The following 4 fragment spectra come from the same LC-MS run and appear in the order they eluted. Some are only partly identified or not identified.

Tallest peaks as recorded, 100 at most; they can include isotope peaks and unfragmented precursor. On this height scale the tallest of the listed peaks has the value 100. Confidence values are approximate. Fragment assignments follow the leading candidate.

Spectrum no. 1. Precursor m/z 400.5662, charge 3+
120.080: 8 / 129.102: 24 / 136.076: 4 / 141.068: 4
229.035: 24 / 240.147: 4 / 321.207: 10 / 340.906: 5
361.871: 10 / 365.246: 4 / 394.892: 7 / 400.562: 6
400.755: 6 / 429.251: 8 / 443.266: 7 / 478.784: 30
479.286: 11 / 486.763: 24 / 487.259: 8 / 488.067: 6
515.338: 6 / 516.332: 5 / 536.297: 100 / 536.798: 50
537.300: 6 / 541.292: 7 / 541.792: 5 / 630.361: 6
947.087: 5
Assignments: y_5 at 515.338; y_6 at 630.361; y_8^2+ at 443.266; y_9^2+ at 478.784; y_10^2+ at 536.297; parent-NH3^3+ at 394.892; y_9^2+ isotope at 479.286; y_10^2+ isotope at 536.798; y_10^2+ 2nd isotope at 537.300
Peptide call: KDAVRDGLRAV (confidence 0.99)
Chemical formula: C50H90N18O16; Calculated mass: 1198.6782 Da; Taxon: Homo sapiens; Stretches of unproven order: V4-R5, G7-V11

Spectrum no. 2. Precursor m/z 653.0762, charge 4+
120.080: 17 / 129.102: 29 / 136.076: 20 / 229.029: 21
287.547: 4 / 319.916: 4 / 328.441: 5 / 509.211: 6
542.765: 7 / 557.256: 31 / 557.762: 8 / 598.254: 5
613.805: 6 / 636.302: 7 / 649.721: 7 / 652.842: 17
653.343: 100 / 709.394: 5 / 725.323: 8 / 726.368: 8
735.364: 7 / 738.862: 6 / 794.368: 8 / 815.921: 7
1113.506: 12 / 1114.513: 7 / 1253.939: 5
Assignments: y_4 at 509.211; y_9 at 1113.506; y_9^2+ at 557.256; y_10^2+ at 613.805; b_9^2+ at 542.765; y_9^2+ isotope at 557.762; y_9 isotope at 1114.513
Peptide call: KEEPKEDIDVSILPQLEHC[Carbamidomethyl]SSR (confidence 0.60); else something else (confidence 0.40)

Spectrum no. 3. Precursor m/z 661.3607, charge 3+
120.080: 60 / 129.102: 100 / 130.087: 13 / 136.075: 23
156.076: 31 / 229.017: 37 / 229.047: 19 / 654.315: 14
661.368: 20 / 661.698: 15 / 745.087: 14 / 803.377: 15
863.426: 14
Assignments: y_14^2+ at 863.426; b_2^2+ at 129.102; Imm-F at 120.080
Peptide call: KKFTM[Oxidation]IEIKMRNAERA (confidence 0.30); else KKFTMIEIKM[Oxidation]RNAERA (confidence 0.30); else KKAPATPVTREGAATPSKGD (confidence 0.10); else something else (confidence 0.30)

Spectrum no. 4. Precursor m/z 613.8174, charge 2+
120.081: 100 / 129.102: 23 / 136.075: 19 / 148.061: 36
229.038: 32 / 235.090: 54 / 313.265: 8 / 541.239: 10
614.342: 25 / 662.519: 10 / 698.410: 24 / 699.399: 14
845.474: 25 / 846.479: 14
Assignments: y_1 at 148.061; y_2 at 235.090; b_6 at 698.410; b_7 at 845.474; Imm-F at 120.081; b_7 isotope at 846.479
Peptide call: KLLDEVFFSE (confidence 0.90)
Chemical formula: C58H87N11O18; Calculated mass: 1225.6231 Da; Taxon: Homo sapiens; Stretches of unproven order: K1-V6

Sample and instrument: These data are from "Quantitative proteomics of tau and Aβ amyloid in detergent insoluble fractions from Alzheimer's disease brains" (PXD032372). The sample under study is from Homo sapiens. Recorded for this sample: material: frontal cortex; clinical group: Alzheimer's disease. Enzymatic digestion was performed using Lys-N. Acquisition details: instrument Orbitrap Eclipse, fragmentation HCD.